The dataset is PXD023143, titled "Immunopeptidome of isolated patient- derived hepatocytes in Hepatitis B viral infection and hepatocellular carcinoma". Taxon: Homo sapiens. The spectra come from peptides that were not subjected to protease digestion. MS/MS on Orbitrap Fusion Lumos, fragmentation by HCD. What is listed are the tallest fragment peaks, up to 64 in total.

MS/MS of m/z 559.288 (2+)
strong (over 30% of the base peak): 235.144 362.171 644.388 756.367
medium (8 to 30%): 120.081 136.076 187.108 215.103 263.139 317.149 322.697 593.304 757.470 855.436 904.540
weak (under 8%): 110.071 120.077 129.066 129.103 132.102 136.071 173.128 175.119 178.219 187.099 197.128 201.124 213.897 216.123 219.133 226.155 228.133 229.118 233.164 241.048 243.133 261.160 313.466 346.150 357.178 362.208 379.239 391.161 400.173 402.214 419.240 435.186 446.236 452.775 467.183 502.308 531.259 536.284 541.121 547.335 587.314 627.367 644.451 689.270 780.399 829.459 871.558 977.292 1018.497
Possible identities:
1. VYVYGVDRF	99%
Chemical formula: C54H76N12O14
Matched intensity: 34%
Bond coverage: 5 of 8
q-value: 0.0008
Stretches of unproven order: V6-F9
Assignments:
756.367 y6
235.144 a2
855.436 y7
263.139 b2
593.304 y5
120.081 imm. F
136.076 imm. Y
1018.497 y8
362.208 b3
536.284 y4
435.186 int YGVD
Probable co-eluting peptide: DVFIPKPFR [z=2] - y1 175.119, b2 215.103, b3 362.171, y3 419.240, y4 547.335, y5 644.388, y6 757.470, y7 904.540